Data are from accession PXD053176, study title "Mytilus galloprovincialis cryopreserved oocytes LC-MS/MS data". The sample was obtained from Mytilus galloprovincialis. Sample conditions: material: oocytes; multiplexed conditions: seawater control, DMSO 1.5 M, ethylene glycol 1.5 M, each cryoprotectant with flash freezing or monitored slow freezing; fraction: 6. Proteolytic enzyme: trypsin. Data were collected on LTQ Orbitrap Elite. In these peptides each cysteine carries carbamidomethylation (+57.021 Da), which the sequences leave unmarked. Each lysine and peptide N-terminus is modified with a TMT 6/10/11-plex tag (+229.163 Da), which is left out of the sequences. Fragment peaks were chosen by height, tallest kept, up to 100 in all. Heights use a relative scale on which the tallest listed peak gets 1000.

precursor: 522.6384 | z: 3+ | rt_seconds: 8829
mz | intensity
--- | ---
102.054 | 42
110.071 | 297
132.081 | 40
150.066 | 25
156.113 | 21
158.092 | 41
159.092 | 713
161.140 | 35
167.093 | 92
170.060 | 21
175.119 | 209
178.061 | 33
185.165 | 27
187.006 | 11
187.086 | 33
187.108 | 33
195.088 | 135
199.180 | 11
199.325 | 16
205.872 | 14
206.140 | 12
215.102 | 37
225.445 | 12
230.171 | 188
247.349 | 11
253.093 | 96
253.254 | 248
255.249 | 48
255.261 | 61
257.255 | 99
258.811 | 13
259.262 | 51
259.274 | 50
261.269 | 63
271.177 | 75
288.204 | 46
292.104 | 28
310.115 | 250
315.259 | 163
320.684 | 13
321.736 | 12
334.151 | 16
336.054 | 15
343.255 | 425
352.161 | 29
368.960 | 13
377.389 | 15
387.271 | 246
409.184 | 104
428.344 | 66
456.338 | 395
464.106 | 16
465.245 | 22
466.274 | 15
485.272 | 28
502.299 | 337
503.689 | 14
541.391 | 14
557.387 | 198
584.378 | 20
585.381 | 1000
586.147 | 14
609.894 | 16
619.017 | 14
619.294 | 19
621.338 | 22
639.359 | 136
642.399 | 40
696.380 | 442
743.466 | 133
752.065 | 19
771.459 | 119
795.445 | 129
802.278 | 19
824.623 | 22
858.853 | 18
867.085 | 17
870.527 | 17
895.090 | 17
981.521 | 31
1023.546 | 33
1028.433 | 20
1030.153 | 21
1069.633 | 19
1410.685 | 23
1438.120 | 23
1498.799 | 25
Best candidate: LLEWVGHDVLR [near certain, 99%]
Modified residues: only the fixed ones; Molecular formula: C70[13C]4H117N18[15N]O18; Calculated mass: 1564.8929 Da; Intensity explained: 80%; Bond coverage: 10 of 10; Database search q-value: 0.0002; Organism: Mytilus galloprovincialis; Neutral mass: 1564.893 Da
What each peak is:
immonium E 102.05
immonium H 110.07
y1-NH3 158.09
immonium W 159.09
GH-CO internal 167.09
y1 175.12
DV-CO internal 187.11
GH internal 195.09
DV internal 215.10
tag ion 230.17
HD internal 253.09
y2-NH3 271.18
y2 288.20
GHD internal 310.12
a1 315.26
b1 343.26
HDV internal 352.16
y3 387.27
VGHD internal 409.18
a2 428.34
b2 456.34
HDVL internal 465.25
y4-NH3 485.27
y4 502.30
a3 557.39
b3 585.38
y5 639.36
y6 696.38
a4 743.47
b4 771.46
y7 795.45
b5 870.53
y8 981.52